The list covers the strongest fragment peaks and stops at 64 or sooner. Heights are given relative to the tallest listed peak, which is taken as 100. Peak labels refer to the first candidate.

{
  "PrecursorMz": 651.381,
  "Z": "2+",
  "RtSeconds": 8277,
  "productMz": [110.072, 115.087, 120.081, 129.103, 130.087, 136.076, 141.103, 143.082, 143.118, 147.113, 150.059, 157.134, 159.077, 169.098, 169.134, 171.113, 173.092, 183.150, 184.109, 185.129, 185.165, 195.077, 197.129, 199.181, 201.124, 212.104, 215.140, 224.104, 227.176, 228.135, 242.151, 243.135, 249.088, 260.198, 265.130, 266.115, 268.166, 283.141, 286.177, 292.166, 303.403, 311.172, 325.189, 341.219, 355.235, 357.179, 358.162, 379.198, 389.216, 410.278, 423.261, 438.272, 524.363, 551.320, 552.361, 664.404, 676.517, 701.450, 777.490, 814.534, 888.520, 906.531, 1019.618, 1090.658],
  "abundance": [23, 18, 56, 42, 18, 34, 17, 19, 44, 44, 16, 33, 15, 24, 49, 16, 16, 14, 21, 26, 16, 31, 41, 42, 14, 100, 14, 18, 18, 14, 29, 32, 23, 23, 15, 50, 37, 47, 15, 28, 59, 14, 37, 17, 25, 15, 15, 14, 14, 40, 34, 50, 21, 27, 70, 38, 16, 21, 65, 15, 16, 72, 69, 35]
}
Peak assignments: 147.11 (y1 +K), 260.20 (y2 +I), 423.26 (y3 +Y), 551.32 (y4 +Q), 664.40 (y5 +L), 777.49 (y6 +L), 906.53 (y7 +E), 1019.62 (y8 +L), 1090.66 (y9 +A), 212.10 (b2 +NP), 283.14 (b3 +A), 129.10 (y1-H2O), 130.09 (y1-NH3), 888.52 (y7-H2O), 195.08 (b2-NH3), 265.13 (b3-H2O), 266.12 (b3-NH3), 379.20 (b4-NH3), 184.11 (a2), 355.24 (internal-LLQ), 136.08 (immonium Y)
Peptide: NPALELLQYIK
Confidence in the match: firm, 99%
PTMs: none
Formula: C61H100N14O17
Monoisotopic mass: 1300.7391 Da
Explained intensity: 42%
Protein match: Small ribosomal subunit protein mS29 (mRpS29, Q9W253)
Position in protein: 97-107
Species: Drosophila melanogaster
Neutral mass: 1300.747 Da
Order taken from the database: N1-P2

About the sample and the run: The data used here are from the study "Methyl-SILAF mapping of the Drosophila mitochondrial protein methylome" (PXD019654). Sample origin: Drosophila melanogaster. Protease: trypsin. The peptide ions were fragmented by HCD.